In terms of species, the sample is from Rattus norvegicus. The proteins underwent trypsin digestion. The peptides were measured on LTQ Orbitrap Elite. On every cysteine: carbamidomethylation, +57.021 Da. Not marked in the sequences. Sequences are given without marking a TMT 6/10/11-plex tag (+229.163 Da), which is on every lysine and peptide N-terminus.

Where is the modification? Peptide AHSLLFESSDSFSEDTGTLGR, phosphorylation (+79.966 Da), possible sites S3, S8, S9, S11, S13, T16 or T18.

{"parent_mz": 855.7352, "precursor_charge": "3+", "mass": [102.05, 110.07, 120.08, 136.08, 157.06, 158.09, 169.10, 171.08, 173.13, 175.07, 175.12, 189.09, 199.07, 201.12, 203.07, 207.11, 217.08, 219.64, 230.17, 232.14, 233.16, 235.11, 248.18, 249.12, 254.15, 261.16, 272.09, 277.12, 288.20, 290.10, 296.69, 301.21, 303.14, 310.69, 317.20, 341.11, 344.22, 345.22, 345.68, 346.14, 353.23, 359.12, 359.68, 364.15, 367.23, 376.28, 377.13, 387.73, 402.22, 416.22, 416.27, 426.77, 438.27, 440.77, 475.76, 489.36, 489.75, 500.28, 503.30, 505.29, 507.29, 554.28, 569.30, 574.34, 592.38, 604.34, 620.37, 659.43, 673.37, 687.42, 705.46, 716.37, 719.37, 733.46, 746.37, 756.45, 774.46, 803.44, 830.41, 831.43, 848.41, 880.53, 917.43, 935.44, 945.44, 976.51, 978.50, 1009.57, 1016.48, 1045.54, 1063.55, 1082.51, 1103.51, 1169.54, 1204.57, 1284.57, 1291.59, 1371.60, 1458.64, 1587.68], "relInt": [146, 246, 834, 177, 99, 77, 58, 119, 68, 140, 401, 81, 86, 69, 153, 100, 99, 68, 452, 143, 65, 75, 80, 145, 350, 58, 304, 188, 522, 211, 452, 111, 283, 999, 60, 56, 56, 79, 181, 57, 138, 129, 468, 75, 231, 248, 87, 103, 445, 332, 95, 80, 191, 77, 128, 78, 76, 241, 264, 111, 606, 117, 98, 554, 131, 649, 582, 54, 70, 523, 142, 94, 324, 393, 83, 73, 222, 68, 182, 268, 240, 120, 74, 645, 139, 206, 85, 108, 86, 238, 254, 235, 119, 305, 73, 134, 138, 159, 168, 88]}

b3++ at 303.14, b4++ at 359.68 and b5++ at 416.22: consistent with S3, not with S8. There is a fit between b3++ at 303.14, b4++ at 359.68 and b5++ at 416.22 and S3, and none between b3++ at 303.14, b4++ at 359.68 and b5++ at 416.22 and S9. S3, not S11, is consistent with b4++ at 359.68, b5++ at 416.22 and y11 at 1169.54. So it is S3: AHS[Phospho]LLFESSDSFSEDTGTLGR.

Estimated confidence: 90%
Assignments:
175.12 → y1
232.14 → y2
345.22 → y3
503.30 → y5
604.34 → y6
719.37 → y7
848.41 → y8
935.44 → y9
1082.51 → y10
1169.54 → y11
1284.57 → y12
1371.60 → y13
1458.64 → y14
1587.68 → y15
301.21 → b1
438.27 → b2
219.64 → b2++
303.14 → b3++
359.68 → b4++
831.43 → b5
416.22 → b5++
978.50 → b6
489.75 → b6++
554.28 → b7++
158.09 → y1-NH3
917.43 → y9-H2O
507.29 → b3-H3PO4
254.15 → b3-H3PO4++
620.37 → b4-H3PO4
310.69 → b4-H3PO4++
733.46 → b5-H3PO4
367.23 → b5-H3PO4++
880.53 → b6-H3PO4
440.77 → b6-H3PO4++
1009.57 → b7-H3PO4
505.29 → b7-H3PO4++
803.44 → a5
157.06 → SS-H2O internal
175.07 → SS internal
189.09 → ES-CO internal
199.07 → ES-H2O internal
203.07 → SD internal
207.11 → SF-CO internal
217.08 → ES internal
233.16 → LF-CO internal
235.11 → SF internal
249.12 → FE-CO internal
261.16 → LF internal
272.09 → SSD-H2O internal
277.12 → FE internal
290.10 → SSD internal
346.14 → FES-H2O internal
364.15 → FES internal
377.13 → SSDS internal
102.05 → E immonium
110.07 → H immonium
120.08 → F immonium
230.17 → tag ion